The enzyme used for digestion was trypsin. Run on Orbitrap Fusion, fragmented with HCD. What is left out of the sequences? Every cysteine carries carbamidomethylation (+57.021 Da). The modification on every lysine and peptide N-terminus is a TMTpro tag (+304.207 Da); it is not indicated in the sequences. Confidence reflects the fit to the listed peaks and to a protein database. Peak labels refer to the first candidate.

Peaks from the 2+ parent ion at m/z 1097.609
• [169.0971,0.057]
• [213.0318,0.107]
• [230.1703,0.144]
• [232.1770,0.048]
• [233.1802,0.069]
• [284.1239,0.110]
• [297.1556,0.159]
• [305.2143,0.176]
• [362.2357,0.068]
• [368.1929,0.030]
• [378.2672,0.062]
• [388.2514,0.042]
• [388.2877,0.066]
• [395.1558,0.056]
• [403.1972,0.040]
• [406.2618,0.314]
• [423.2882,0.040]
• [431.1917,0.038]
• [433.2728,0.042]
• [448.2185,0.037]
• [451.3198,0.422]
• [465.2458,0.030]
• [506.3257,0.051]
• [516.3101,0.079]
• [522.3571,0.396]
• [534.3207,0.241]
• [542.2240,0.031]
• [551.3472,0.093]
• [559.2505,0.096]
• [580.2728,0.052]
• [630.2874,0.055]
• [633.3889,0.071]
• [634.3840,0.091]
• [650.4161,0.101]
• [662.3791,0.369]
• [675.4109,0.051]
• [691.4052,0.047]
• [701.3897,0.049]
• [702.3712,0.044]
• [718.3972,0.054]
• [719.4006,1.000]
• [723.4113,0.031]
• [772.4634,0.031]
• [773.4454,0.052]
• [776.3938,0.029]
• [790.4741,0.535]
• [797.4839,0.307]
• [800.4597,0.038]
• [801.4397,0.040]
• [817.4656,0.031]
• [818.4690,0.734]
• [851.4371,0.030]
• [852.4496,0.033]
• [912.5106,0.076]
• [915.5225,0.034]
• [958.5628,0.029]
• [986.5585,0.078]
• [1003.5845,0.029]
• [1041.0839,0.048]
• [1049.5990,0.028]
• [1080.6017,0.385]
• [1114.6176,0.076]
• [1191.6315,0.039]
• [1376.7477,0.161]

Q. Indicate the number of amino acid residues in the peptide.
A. It has 15 residues.

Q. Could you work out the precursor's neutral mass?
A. M = (m/z − 1.00728) × 2 = 2193.203 Da.

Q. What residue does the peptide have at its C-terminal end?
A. That is lysine (K).

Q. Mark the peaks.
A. int PA at 169.0971, int PAD at 284.1239, int PAQ at 297.1556, whole tag at 305.2143, int AQPA at 368.1929, a1 at 378.2672, b1 at 406.2618, int PADF at 431.1917, y1 at 451.3198, int PAQPA at 465.2458, a2 at 506.3257, b2-H2O at 516.3101, y2 at 522.3571, b2 at 534.3207, int PADFQ at 559.2505, int PAQPAD at 580.2728, int PADFQA at 630.2874, y3-NH3 at 633.3889, a3 at 634.3840, y3 at 650.4161, b3 at 662.3791, a4 at 691.4052, b4-H2O at 701.3897, b4-NH3 at 702.3712, b4 at 719.4006, a5 at 790.4741, y4 at 797.4839, b5-H2O at 800.4597, b5-NH3 at 801.4397, b5 at 818.4690, y5 at 912.5106, b6 at 915.5225, a7 at 958.5628, b7 at 986.5585, y7 at 1080.6017, b8 at 1114.6176, y8-NH3 at 1191.6315, y10 at 1376.7477

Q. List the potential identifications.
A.
#1 TQQGVPAQPADFQAK	confident

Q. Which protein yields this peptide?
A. Receptor-type tyrosine-protein phosphatase F (Ptprf, Q64604), residues 507 to 521; it is shared, with other genes numbering 1.

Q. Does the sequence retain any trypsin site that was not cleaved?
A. None.